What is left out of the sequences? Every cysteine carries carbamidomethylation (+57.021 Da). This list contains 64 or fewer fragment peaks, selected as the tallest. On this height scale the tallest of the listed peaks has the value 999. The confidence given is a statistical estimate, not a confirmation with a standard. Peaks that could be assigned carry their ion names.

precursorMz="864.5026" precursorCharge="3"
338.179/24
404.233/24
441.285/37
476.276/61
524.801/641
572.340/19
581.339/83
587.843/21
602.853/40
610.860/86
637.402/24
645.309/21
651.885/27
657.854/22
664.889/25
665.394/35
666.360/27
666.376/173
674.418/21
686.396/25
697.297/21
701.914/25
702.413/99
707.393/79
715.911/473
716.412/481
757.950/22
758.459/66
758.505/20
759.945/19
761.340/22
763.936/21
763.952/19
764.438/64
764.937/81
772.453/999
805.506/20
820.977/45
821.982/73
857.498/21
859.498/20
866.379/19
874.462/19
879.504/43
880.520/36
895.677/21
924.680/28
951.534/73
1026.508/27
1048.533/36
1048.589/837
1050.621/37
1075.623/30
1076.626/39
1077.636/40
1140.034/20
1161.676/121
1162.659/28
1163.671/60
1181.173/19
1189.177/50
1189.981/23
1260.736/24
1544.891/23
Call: unidentified

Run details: The biological material was derived from Adineta vaga. Experimental condition: material: whole animal soluble protein extract. Proteins were cut into peptides with trypsin. Which instrument? timsTOF Pro.